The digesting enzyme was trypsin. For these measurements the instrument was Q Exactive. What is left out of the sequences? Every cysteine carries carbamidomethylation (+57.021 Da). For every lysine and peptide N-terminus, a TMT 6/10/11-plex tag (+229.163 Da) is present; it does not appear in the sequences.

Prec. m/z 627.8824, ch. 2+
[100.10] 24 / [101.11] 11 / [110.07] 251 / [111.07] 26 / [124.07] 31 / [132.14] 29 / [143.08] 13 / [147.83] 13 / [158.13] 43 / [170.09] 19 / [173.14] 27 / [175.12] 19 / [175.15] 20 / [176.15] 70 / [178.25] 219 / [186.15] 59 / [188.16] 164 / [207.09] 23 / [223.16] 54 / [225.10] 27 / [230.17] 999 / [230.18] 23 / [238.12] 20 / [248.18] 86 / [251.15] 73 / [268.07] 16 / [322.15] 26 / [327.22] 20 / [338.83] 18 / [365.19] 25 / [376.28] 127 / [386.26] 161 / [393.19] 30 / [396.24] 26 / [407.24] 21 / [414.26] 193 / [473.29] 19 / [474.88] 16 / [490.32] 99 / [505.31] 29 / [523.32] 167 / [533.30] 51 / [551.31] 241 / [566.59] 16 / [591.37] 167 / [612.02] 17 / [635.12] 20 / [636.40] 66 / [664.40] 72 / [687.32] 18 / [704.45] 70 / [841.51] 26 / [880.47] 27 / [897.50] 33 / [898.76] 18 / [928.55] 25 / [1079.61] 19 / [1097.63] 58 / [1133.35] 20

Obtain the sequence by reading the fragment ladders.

A precursor at m/z 627.8824 with charge 2+ means a neutral mass of 1253.750 Da.

y series | from C-terminus | start H2O + H+ (19.018):
y1 376.28: +357.26 = K(+229.16)
y2 490.32: +114.04 = N
y3 591.37: +101.05 = T
y4 704.45: +113.08 = L/I
y5 841.51: +137.06 = H
y6 928.55: +87.04 = S
Beyond the last y ion, up to the whole peptide (MH+): 326.21 = P with the terminal +229.16

Starting from a proton (1.007), the b series reads from the N-terminus:
b1 327.22: +326.21 = P with the terminal +229.16
b2 414.26: +87.04 = S
b3 551.31: +137.05 = H
b4 664.40: +113.09 = L/I
From the last b ion to the whole peptide (MH+, less water): 572.35 = unidentified residues

The peptide in the match is PSHLTNK, at 1253.750 Da by calculation. Telling L from I takes more than these masses.

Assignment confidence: very strong, 99%
Matched peaks: imm H at 110.07, whole tag at 230.17, b(1) at 327.22, y(1) at 376.28, a(2) at 386.26, b(2)-H2O at 396.24, b(2) at 414.26, y(2)-NH3 at 473.29, y(2) at 490.32, a(3) at 523.32, b(3)-H2O at 533.30, b(3) at 551.31, y(3) at 591.37, a(4) at 636.40, b(4) at 664.40, y(4) at 704.45, y(5) at 841.51, y(6) at 928.55